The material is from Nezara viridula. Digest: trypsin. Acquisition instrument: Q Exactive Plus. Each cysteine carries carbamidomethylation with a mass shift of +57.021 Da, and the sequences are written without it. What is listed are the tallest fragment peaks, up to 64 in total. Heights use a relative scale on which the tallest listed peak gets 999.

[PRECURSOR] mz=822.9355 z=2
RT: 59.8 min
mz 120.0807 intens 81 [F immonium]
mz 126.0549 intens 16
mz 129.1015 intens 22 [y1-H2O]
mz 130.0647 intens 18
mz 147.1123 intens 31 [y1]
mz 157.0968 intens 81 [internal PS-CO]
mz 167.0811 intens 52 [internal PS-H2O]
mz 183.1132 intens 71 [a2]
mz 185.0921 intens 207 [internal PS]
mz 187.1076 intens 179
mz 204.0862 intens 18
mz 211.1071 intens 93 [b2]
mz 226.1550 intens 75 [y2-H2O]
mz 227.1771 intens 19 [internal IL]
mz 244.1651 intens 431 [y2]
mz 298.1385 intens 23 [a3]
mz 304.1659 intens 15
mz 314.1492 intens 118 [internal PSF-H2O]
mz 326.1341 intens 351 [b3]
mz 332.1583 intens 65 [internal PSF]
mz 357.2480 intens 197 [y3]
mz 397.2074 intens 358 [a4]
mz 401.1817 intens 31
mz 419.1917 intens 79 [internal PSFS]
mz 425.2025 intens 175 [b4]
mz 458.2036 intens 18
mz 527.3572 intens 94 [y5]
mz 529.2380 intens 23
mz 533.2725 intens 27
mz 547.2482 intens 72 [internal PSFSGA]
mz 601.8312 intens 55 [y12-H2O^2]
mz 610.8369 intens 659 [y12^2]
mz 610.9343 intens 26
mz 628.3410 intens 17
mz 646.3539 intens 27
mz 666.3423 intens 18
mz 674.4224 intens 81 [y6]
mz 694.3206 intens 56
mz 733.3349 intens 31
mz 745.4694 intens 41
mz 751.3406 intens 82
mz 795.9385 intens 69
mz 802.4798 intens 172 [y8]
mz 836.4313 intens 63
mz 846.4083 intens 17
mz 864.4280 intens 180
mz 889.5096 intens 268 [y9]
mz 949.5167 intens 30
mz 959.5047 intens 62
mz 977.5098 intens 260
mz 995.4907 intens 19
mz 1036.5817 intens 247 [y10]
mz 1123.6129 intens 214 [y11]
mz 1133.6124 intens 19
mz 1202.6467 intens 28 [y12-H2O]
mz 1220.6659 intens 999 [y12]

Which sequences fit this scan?
(-17.03)-QVDVPSFSGAFGILPK (99%)

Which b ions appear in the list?
b2, b3 and b4.

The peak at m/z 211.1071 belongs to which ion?
Ion: b2. m/z: 211.1071. Corresponds to the first 2 residues (QV), charge 1+.